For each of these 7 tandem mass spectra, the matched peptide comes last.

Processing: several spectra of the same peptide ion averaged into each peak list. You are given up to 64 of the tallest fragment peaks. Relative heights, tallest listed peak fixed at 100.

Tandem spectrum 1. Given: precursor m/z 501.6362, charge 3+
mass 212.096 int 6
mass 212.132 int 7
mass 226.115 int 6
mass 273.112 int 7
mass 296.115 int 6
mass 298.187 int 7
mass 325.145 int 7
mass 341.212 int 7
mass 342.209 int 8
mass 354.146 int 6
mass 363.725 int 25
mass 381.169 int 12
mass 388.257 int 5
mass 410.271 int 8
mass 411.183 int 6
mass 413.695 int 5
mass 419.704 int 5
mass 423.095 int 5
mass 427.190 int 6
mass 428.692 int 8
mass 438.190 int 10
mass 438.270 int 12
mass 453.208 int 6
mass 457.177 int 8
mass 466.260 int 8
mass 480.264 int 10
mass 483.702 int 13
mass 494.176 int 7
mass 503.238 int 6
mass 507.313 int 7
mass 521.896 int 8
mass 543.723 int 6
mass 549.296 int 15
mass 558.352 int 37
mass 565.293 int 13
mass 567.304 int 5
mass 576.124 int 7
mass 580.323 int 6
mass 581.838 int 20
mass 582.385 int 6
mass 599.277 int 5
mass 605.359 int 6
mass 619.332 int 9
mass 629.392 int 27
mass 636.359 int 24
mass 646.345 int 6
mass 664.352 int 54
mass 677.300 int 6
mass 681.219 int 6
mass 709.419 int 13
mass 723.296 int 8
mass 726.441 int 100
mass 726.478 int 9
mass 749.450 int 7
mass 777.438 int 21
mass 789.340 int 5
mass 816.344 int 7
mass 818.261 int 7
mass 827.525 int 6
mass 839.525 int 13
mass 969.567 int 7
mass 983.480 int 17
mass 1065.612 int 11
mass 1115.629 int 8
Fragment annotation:
y3+	388.26
y5+	558.35
y6+	629.39
y7+	726.44
y7++	363.73
y8+	839.53
y10+	1065.61
y11++	581.84
b4+	341.21
b5+	438.27
b7+	664.35
b8+	777.44
b12+	1115.63
y7-NH3+	709.42
b7-H2O+	646.35
a5+	410.27
a7+	636.36
a8+	749.45
internal-GGP	212.10
internal-PAG	226.12
internal-GPPE	381.17
internal-PELPAG	565.29
Possible peptides: {"LLGGPPELPAGLLQK": "firm"}

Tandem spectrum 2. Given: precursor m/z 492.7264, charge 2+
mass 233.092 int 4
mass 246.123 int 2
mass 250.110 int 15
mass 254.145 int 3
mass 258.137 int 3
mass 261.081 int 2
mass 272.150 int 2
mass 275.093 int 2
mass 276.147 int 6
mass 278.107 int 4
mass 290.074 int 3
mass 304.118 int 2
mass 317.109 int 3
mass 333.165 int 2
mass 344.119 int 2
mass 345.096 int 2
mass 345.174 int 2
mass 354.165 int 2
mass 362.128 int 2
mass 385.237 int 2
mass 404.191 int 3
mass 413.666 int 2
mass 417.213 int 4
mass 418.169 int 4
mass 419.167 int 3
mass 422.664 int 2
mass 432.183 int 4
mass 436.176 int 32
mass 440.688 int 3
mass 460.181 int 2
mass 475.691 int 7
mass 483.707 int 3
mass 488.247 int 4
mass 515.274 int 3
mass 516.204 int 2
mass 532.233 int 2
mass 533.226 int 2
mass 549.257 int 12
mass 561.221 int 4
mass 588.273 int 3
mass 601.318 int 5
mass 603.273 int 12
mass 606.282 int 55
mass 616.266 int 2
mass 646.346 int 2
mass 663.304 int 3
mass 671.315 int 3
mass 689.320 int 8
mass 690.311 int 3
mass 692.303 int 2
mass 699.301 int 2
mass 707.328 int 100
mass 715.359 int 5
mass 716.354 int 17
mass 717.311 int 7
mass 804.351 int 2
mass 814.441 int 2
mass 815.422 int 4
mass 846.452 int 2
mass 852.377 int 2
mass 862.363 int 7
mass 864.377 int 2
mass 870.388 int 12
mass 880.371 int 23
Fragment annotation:
y2+	276.15
y5+	606.28
y6+	707.33
y6++	354.17
y7+	870.39
b2+	278.11
b4+	436.18
b5+	549.26
y2-H2O+	258.14
y5-H2O+	588.27
y6-H2O+	689.32
y7-H2O+	852.38
b2-NH3+	261.08
b3-NH3+	362.13
b4-H2O+	418.17
b5-NH3+	532.23
internal-C(+57.02)E	290.07
internal-TGLC(+57.02)	432.18
internal-GLC(+57.02)E	460.18
Possible peptides: {"NYTGLC(+57.02)EK": "firm"}

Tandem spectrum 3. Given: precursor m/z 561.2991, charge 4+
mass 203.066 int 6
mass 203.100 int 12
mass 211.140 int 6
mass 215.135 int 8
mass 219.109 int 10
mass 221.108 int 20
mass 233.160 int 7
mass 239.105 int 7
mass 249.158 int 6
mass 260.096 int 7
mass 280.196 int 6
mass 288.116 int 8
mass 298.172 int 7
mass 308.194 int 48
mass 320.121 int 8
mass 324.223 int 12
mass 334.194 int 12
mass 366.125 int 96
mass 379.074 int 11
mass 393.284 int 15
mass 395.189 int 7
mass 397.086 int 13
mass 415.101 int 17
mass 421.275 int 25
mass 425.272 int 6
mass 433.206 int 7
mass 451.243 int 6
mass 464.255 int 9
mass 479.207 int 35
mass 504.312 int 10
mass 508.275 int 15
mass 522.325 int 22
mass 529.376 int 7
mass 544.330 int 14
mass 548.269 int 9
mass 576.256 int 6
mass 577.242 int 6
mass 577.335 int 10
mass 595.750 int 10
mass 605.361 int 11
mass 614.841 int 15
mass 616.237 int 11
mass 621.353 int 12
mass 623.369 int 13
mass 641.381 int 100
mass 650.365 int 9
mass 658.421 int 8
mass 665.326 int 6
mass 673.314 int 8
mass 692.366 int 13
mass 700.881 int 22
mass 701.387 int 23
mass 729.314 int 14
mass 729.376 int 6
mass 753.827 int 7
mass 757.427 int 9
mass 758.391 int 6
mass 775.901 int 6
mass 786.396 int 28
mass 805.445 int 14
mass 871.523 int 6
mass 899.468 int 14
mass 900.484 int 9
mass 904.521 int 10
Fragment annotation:
y4+	529.38
y5+	658.42
y7+	871.52
y10++	614.84
y11++	650.37
y12++	700.88
y13++	757.43
b6+	616.24
b7+	729.31
y5-NH3+	641.38
y12-NH3++	692.37
y14-NH3++	805.45
internal-TAD	288.12
y12++ M+1	701.39
Possible peptides: {"NPSADMLLTADELNVELIKR": "good"}

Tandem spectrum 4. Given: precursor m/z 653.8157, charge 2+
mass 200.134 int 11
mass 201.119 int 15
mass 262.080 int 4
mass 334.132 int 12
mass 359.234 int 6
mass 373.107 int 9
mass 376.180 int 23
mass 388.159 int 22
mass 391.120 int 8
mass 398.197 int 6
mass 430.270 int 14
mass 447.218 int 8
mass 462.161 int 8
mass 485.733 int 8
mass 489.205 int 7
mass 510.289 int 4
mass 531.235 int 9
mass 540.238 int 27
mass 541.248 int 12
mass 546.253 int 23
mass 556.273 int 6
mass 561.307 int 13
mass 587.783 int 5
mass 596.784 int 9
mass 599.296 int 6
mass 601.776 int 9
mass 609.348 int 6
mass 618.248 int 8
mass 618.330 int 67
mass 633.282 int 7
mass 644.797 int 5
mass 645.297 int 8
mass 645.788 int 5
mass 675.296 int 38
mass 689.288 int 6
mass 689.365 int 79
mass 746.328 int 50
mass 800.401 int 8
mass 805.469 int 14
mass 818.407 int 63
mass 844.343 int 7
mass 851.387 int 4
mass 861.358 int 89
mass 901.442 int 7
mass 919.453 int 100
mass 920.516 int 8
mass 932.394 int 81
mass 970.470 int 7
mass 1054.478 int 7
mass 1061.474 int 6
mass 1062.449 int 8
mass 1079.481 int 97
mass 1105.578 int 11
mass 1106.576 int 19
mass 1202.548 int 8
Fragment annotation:
y3+	359.23
y4+	430.27
y5+	561.31
y6+	618.33
y7+	689.37
y8+	818.41
y9+	919.45
y10+	1079.48
y10++	540.24
y11++	596.78
b3+	388.16
b4+	489.21
b5+	618.25
b6+	689.29
y8-H2O+	800.40
y9-H2O+	901.44
y10-H2O+	1061.47
y10-NH3+	1062.45
y10-H2O++	531.24
y11-H2O++	587.78
a2+	200.13
precursor-H2O++	644.80
precursor-NH3++	645.30
internal-C(+57.02)T	262.08
internal-C(+57.02)TE-H2O	373.11
internal-C(+57.02)TE	391.12
internal-C(+57.02)TEA	462.16
precursor-NH3++ M+1	645.79
Possible peptides: {"NLC(+57.02)TEAGMAAIR": "firm"}

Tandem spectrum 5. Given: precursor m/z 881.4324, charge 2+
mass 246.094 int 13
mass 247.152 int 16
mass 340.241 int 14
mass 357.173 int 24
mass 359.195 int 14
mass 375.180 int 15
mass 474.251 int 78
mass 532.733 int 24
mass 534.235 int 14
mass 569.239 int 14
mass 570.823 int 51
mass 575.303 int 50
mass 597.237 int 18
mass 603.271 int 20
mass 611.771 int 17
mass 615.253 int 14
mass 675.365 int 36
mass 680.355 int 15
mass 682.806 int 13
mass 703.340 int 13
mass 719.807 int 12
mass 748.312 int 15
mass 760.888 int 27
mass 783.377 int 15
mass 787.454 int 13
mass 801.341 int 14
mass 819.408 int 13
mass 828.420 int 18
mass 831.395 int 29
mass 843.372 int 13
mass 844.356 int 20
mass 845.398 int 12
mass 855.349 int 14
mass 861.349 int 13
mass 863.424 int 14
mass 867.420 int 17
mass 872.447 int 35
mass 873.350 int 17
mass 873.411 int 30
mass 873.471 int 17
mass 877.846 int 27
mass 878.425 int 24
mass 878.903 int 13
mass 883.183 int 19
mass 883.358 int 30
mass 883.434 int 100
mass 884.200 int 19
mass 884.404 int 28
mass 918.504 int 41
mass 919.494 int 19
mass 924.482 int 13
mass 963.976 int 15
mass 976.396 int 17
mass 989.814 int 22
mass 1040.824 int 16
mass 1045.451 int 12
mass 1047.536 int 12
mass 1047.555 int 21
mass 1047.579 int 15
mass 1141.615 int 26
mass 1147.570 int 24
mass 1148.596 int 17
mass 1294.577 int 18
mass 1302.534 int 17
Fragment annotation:
y4+	474.25
y5+	575.30
y7+	787.45
y8+	918.50
y10+	1147.57
y12++	703.34
b3+	357.17
b5+	615.25
b7+	844.36
b5-H2O+	597.24
y8+ M+1	919.49
Possible peptides: {"NEIEETQMIVTTPEK": "good"}

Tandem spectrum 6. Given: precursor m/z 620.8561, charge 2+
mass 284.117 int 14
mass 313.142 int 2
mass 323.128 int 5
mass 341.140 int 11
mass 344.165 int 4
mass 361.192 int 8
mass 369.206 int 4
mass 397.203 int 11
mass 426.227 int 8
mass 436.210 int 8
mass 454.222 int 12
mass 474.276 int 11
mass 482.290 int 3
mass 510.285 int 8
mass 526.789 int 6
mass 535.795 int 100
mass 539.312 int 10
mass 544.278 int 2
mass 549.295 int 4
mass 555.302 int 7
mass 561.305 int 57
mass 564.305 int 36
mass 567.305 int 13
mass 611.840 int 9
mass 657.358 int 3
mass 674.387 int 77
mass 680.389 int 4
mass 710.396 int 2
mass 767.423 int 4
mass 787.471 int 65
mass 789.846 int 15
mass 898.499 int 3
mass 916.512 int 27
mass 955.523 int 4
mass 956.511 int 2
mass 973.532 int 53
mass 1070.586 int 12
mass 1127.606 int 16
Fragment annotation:
y2+	361.19
y3+	474.28
y4+	561.31
y5+	674.39
y6+	787.47
y7+	916.51
y8+	973.53
y9+	1070.59
y9++	535.80
y10+	1127.61
y10++	564.31
b5+	454.22
b6+	567.31
b7+	680.39
b8+	767.42
y2-NH3+	344.17
y4-NH3+	544.28
y5-NH3+	657.36
y7-H2O+	898.50
y8-H2O+	955.52
y8-NH3+	956.51
y9-H2O++	526.79
y10-H2O++	555.30
b5-H2O+	436.21
b6-H2O+	549.30
a5+	426.23
a6+	539.31
precursor-H2O++	611.84
internal-PGE	284.12
internal-GPGE	341.14
internal-PGEL	397.20
internal-PGELL	510.29
Possible peptides: {"LGPGELLSLWR": "firm"}

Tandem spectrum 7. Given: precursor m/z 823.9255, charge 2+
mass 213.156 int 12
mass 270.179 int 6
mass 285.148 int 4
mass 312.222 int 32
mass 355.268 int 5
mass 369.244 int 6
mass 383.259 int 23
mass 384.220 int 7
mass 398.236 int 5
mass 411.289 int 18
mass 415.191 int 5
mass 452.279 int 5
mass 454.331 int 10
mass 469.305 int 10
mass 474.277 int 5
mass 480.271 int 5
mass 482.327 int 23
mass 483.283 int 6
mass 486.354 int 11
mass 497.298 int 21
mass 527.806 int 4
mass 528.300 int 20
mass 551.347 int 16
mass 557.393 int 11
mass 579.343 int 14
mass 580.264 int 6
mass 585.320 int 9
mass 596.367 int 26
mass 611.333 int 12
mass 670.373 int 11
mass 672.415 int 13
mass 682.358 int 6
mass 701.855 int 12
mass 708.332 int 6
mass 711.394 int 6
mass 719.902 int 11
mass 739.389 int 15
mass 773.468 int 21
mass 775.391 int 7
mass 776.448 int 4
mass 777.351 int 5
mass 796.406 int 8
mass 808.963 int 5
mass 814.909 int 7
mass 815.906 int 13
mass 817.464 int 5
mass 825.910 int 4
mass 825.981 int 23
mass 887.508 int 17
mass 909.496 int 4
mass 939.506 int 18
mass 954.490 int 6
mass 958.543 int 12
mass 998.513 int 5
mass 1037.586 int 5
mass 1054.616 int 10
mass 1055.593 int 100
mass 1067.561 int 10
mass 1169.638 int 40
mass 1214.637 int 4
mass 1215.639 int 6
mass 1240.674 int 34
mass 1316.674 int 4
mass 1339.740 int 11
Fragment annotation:
y3+	474.28
y4+	611.33
y6+	739.39
y8+	939.51
y9+	1067.56
y10+	1214.64
y12++	701.86
y13++	775.39
b5+	580.26
b6+	708.33
b4-H2O+	415.19
b7-H2O+	777.35
precursor-H2O++	814.91
y10+ M+1	1215.64
Possible peptides: {"PFSTFQSLGAHIWR": "good"}

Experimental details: Sample organism: Zea mays. Fragment ions were generated by CID.